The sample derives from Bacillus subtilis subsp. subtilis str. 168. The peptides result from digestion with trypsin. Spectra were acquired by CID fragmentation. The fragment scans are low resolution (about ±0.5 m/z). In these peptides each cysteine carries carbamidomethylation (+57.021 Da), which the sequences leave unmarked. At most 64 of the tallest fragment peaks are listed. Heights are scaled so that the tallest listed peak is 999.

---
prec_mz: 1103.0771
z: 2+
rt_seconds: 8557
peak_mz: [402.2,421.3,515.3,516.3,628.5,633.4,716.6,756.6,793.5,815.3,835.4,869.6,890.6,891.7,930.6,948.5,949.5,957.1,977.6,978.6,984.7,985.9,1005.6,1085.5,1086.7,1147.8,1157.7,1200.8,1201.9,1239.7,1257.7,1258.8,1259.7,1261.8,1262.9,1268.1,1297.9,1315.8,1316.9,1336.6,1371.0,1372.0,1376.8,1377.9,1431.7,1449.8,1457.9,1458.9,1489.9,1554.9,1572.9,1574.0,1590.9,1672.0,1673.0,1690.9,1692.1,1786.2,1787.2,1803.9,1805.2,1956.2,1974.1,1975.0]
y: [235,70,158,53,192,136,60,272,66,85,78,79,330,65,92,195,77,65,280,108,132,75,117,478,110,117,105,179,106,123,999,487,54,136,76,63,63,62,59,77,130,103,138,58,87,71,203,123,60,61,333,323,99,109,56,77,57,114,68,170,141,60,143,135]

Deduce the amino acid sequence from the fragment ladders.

Precursor (2+) at m/z 1103.0771: neutral mass 2204.140 Da.

Stepping through the y ions from the C-terminus, beginning from water plus a proton (19.018):
y? 402.2: +383.2 = a gap of unknown composition
y? 515.3: +113.1 = L/I
y? 628.5: +113.2 = L/I
y? 756.6: +128.1 = K/Q
y? 869.6: +113.0 = L/I
y? 984.7: +115.1 = D
y? 1085.5: +100.8 = T
y? 1200.8: +115.3 = D
y? 1257.7: +56.9 = G
y? 1371.0: +113.3 = L/I
y? 1457.9: +86.9 = S
y? 1572.9: +115.0 = D
y? 1672.0: +99.1 = V
From the last y ion to the intact peptide (MH+): 533.1 = a gap of unknown composition

Reading the b ions from the N-terminus, with a proton (1.007) as the start:
b? 421.3: +420.3 = a gap of unknown composition
b? 633.4: +212.1 = possibly D + P, or L/I + V
b? 835.4: +202.0 = possibly A + M, or D + S, or T + T
b? 948.5: +113.1 = L/I
b? 1005.6: +57.1 = G
b? 1336.6: +331.0 = a gap of unknown composition
b? 1449.8: +113.2 = L/I
b? 1690.9: +241.1 = possibly K/Q + L/I
b? 1803.9: +113.0 = L/I
b? 1974.1: +170.2 = possibly A + V, or G + L/I
Subtracting water and the last b ion from MH+: 213.0 = possibly G + R, or N + V

b 421.3 plus y 1672.0 differs from the neutral mass plus two protons by 112.9 = L/I

From these steps alone: <420.3>LVDSLGDTDL(K/Q)LL<170.2><213.0>. Mass does not tell L from I, so L stands for either.

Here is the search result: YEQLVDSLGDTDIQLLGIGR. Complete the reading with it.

YEQ accounts for the 420.3 gap (calc. 420.164).
GI accounts for the 170.2 gap (calc. 170.106).
GR accounts for the 213.0 gap (calc. 213.123).
Its calculated mass is 2204.132 Da, and the precursor gives 2204.140.

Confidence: high, 99%
Labelled peaks: 402.2 = y4 | 421.3 = b3 | 515.3 = y5 | 628.5 = y6 | 633.4 = b5 | 756.6 = y7 | 835.4 = b7 | 869.6 = y8 | 930.6 = b8-H2O | 948.5 = b8 | 949.5 = b8 isotope | 957.1 = y18 2+ | 977.6 = a9 | 984.7 = y9 | 985.9 = y9 isotope | 1005.6 = b9 | 1085.5 = y10 | 1086.7 = y10 isotope | 1200.8 = y11 | 1201.9 = y11 isotope | 1239.7 = y12-H2O | 1257.7 = y12 | 1258.8 = y12 isotope | 1336.6 = b12 | 1371.0 = y13 | 1372.0 = y13 isotope | 1431.7 = b13-H2O | 1449.8 = b13 | 1457.9 = y14 | 1458.9 = y14 isotope | 1554.9 = y15-H2O | 1572.9 = y15 | 1574.0 = y15 isotope | 1672.0 = y16 | 1690.9 = b15 | 1692.1 = b15 isotope | 1803.9 = b16 | 1974.1 = b18 | 1975.0 = b18 isotope